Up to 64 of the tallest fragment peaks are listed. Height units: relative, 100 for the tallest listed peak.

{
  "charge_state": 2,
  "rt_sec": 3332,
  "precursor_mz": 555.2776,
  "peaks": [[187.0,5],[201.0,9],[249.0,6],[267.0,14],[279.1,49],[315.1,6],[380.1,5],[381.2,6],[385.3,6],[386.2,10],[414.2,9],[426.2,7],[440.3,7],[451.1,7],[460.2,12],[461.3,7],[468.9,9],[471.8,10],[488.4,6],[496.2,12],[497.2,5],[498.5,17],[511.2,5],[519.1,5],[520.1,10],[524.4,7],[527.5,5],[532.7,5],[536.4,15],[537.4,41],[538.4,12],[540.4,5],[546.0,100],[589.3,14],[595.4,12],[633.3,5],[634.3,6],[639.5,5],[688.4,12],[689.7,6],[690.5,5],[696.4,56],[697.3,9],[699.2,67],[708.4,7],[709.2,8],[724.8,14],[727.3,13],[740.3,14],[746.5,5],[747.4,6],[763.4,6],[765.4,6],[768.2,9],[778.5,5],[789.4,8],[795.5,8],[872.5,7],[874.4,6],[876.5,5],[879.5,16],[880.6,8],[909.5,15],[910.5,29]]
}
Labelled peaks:
m/z 201.0: b2
m/z 315.1: b3
m/z 381.2: y3
m/z 386.2: a4
m/z 414.2: b4
m/z 496.2: y4
m/z 546.0: prec-H2O++
m/z 595.4: y5
m/z 696.4: y6
m/z 697.3: y6 isotope
m/z 795.5: y7
m/z 876.5: b8
m/z 909.5: y8
Top hit: AENVTVDFSK, almost certain, 99%
Modifications: none
Formula: C48H76N12O18
Calculated monoisotopic mass: 1108.5401 Da
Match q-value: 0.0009
Source protein: Dihydrolipoyl dehydrogenase (HNR31_000918, A0A7W0BXL3)
Position in protein: 78-87
Organism: Thermaerobacillus caldiproteolyticus
Measured neutral mass: 1108.541 Da
Order not fixed by the main ion series: A1-E2, S9-K10

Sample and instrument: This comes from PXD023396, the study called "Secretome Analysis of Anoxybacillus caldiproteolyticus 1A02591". The sample comes from Thermaerobacillus caldiproteolyticus. Digestion enzyme: trypsin. Data were collected with CID fragmentation on LTQ Orbitrap Elite. Fragment m/z values are accurate only to about 0.5.